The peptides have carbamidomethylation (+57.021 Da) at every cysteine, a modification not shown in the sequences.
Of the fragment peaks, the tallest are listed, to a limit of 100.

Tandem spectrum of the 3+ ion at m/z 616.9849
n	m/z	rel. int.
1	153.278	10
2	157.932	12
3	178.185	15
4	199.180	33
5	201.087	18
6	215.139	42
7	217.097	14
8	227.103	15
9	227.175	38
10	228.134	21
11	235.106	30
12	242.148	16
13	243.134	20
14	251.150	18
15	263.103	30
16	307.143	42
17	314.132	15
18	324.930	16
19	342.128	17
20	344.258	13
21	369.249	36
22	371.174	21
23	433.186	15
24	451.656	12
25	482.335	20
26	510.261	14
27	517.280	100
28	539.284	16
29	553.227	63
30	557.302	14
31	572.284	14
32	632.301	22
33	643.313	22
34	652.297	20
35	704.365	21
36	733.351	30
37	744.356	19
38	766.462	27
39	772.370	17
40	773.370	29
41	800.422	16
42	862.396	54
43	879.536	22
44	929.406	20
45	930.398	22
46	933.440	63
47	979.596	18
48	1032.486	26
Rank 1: EIINSFIVAETDPICK (secure)
Mods: only the fixed ones; Calculated mass: 1847.9339 Da; Mass error: -0.6 ppm; Intensity explained: 42%; Bond coverage: 10 of 15; Protein's organism: Saccharomyces cerevisiae; Measured neutral mass: 1847.933 Da; Residues whose order the peaks leave open: E1-I2, I3-S5, P13-I14, C15-K16
Assignments:
517.28,y4
933.44,y8
862.40,y7
307.14,y2
215.14,a2
733.35,y6
1032.49,y9
632.30,y5
371.17,internal PIC
704.37,b6
243.13,b2
800.42,b7-17
539.28,b5-18
314.13,internal TDP
557.30,b5

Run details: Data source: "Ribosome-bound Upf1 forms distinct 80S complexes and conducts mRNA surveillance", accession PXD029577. The biological material was derived from Saccharomyces cerevisiae. Sample details: method: Orbitrap Fusion Lumos, C-terminal FLAG tag dataset. Digested with trypsin.